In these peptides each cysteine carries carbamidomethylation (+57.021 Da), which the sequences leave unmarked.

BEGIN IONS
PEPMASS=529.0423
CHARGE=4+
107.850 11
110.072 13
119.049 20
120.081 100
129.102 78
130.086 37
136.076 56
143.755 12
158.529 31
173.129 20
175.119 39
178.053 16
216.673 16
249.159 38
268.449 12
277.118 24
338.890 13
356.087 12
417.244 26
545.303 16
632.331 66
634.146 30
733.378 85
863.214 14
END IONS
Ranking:
#1 KPELDAKLVADSITSQLER	90%
Mods: none; Chemical formula: C91H157N25O32; Mass error: -1.2 ppm; Intensity explained: 30%; Bonds covered: 5 of 18; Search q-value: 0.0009; Species: Escherichia coli; Neutral mass: 2112.140 Da; Residues whose order the peaks leave open: K1-I13, L17-E18
Fragment matches: y6 at 733.38, y5 at 632.33, y1 at 175.12, y3 at 417.24, y4 at 545.30

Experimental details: Sample species: Escherichia coli. Recorded for this sample: strain: chi1488 (minicell-producing); material: minicells (cell poles); extract: anti-GFP pull-down of MS2-GFP-bound RNA, on-bead tryptic digest. Digestion was done with trypsin. MS instrument: Q Exactive Plus. Processing: isotope clusters collapsed and converted to charge 1; other peaks left as measured.